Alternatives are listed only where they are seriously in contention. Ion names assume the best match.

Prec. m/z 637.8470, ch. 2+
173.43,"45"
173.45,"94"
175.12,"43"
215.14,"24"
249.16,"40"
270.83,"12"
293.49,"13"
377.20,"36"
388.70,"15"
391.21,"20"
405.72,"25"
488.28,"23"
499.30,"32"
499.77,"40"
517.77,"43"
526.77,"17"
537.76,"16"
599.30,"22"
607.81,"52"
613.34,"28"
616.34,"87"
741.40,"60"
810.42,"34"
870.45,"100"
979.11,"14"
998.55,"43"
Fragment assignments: y1 at 175.12, a2 at 249.16, b6++ at 388.70, y4 at 499.30, y8++ at 499.77, y5 at 613.34, y6 at 741.40, y7 at 870.45, y8 at 998.55
Candidates, best first:
#1 YLKEQNPNIR, probability 0.99
Cleavages seen: 6 of 9; Source protein: Cysteine synthase (cysK, Q186F0); Residues: 188-197; Observed mass: 1273.679 Da; Order taken from the database: Y1-L2, P7-I9

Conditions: The sample material stems from Clostridioides difficile 630. Recorded for this sample: strain: 630; material: cell lysate; extract: RNA-bait pull-down eluate (streptavidin beads). Enzyme used for proteolysis: trypsin. Fragmentation by HCD; spectra measured on Orbitrap Fusion.